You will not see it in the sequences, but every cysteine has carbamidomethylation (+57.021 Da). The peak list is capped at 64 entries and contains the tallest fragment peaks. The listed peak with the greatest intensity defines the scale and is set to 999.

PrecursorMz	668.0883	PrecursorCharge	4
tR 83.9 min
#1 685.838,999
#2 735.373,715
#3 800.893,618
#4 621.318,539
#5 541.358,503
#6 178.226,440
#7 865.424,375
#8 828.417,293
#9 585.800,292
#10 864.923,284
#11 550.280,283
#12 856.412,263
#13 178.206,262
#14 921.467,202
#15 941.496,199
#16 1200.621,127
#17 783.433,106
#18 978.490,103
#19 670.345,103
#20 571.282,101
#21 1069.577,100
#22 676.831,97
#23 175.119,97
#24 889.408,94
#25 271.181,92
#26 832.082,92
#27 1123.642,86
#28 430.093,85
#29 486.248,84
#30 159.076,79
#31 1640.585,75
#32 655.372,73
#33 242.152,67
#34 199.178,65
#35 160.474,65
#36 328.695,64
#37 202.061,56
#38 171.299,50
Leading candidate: SAQDK[GG]ALLQMVEAAGAAEDDPLRR
Certainty: 99%
Intensity explained: 77%; Bond coverage: 13 of 23; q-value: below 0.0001; Source protein: Anion exchange protein 2 (SLC4A2, P04920); Position in protein: 654-677; Taxon: Homo sapiens; Observed mass: 2668.324 Da
Ions assigned: {"685.838": "y13^2", "735.373": "y14^2", "800.893": "y15^2", "621.318": "y12^2", "541.358": "y4", "865.424": "y16^2 iso1", "828.417": "b7", "585.800": "y11^2", "864.923": "y16^2", "550.280": "y10^2", "856.412": "y16-NH3^2", "921.467": "y17^2", "941.496": "b8", "1200.621": "b10", "1069.577": "b9", "676.831": "y13-H2O^2", "175.119": "y1", "271.181": "y4^2", "486.248": "y8^2", "159.076": "b2", "242.152": "int LQ", "328.695": "y5^2"}

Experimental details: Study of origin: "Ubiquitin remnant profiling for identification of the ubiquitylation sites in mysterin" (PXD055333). The sample under study is from Homo sapiens. The sample: strain: HEK293T; material: cells; genotype: mysterin wild type overexpression; extract: K-ε-GG ubiquitin remnant peptide enrichment. The digest was prepared with trypsin. Data were collected with HCD fragmentation on Orbitrap Fusion Lumos.